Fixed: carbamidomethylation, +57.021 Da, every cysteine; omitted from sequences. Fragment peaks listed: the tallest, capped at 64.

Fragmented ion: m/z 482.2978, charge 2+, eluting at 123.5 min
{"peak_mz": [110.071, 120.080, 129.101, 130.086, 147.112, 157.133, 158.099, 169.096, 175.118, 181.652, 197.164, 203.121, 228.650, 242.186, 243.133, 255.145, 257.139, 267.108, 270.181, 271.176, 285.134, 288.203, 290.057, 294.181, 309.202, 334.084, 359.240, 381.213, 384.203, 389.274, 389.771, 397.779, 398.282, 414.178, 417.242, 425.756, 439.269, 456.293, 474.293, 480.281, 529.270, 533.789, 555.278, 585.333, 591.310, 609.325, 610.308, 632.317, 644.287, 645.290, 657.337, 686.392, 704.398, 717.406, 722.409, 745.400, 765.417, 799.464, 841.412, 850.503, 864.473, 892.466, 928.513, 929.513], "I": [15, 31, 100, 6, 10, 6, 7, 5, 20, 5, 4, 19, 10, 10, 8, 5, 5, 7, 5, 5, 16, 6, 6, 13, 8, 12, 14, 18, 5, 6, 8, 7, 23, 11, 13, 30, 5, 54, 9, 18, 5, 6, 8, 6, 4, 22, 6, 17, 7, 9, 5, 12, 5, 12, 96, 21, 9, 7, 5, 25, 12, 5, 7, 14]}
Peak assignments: 147.112 -> y1; 294.181 -> y2; 381.213 -> y3; 480.281 -> y4; 609.325 -> y5; 722.409 -> y6; 850.503 -> y7; 425.756 -> y7(2+); 242.186 -> b2; 129.101 -> y1-H2O; 130.086 -> y1-NH3; 591.310 -> y5-H2O; 704.398 -> y6-H2O; 417.242 -> y7-NH3(2+); 799.464 -> b7-H2O; 120.080 -> imm F
Top candidate: IKLEVSFK (0.99)
Mods: none | Theoretical neutral mass: 962.5801 Da | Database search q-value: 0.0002 | From protein: Calcium dodecin (secE2, Q6MX43)
Looks chimeric with: MVFHEITEPAIR (3+, m/z 481.59): 175.118 -> y1; 288.203 -> y2; 359.240 -> y3; 456.293 -> y4; 585.333 -> y5; 644.287 -> b5; 928.513 -> y8

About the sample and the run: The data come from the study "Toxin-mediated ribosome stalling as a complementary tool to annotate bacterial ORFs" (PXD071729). Material from Mycobacterium tuberculosis H37Rv was analysed. Peptides were generated by digestion with trypsin. Source instrument: Orbitrap Eclipse.